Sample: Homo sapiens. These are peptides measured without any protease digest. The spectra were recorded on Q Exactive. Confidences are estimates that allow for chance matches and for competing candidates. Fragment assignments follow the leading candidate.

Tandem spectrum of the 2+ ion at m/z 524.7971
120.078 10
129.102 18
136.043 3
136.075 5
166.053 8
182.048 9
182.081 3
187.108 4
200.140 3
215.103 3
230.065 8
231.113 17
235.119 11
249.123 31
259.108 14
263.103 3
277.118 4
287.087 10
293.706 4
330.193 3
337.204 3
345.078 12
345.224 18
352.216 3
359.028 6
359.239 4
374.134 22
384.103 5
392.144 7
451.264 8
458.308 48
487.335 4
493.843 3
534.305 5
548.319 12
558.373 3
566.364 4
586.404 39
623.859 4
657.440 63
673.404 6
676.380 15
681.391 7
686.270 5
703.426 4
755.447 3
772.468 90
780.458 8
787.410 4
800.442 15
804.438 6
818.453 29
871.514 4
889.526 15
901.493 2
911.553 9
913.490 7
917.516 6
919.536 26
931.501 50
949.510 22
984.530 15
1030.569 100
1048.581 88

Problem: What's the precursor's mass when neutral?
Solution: Subtract 1.00728 from the m/z and multiply the result by 2: 1047.580 Da.

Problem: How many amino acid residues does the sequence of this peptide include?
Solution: It contains 9 residues.

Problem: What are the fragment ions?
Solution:
- 200.14: int. AK
- 249.12: a2+
- 259.11: b2-H2O+
- 263.10: int. FD
- 277.12: b2+
- 293.71: y5++
- 345.22: y3+
- 374.13: b3-H2O+
- 392.14: b3+
- 451.26: y8-H2O++
- 458.31: y4+
- 586.40: y5+
- 657.44: y6+
- 755.45: y7-NH3+
- 772.47: y7+
- 913.49: b8-H2O+
- 919.54: y8+
- 931.50: b8+
- 1048.58: precursor+

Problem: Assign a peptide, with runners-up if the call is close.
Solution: {"EFDAKLARV": 0.99}
Probable co-eluting peptide: HPIKQVDVL (2+, m/z 524.81): b2+ 235.12, b6+ 703.43, b7+ 818.45, y8+ 911.55, b8+ 917.52